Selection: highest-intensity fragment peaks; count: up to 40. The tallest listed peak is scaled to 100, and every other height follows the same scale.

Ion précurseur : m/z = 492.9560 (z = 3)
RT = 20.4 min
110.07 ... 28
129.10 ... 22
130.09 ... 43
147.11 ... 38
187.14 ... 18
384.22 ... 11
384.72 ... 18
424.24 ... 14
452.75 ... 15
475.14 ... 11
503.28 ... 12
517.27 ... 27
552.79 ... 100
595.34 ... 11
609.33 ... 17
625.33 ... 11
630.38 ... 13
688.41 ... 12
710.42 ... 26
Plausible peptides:
  TLRPLEHGEALLK | 0.99
PTMs: none
Explained intensity: 86%
Bonds covered: 8 of 12
Neutral mass: 1475.846 Da
Ion assignments: imm(H) (110.07), y1-H2O (129.10), y1-NH3 (130.09), y1 (147.11), y3(2+) (187.14), y7(2+) (384.22), b7(2+) (424.24), b8(2+) (452.75), b9(2+) (517.27), b10(2+) (552.79), b11(2+) (609.33), y6 (630.38), y12(2+) (688.41), b6 (710.42)

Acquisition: Sample conditions: material: biological traces on historical clothing; extract: SDS-PAGE single band, trypsin digest. Enzyme used for proteolysis: trypsin. Instrument | Orbitrap Astral.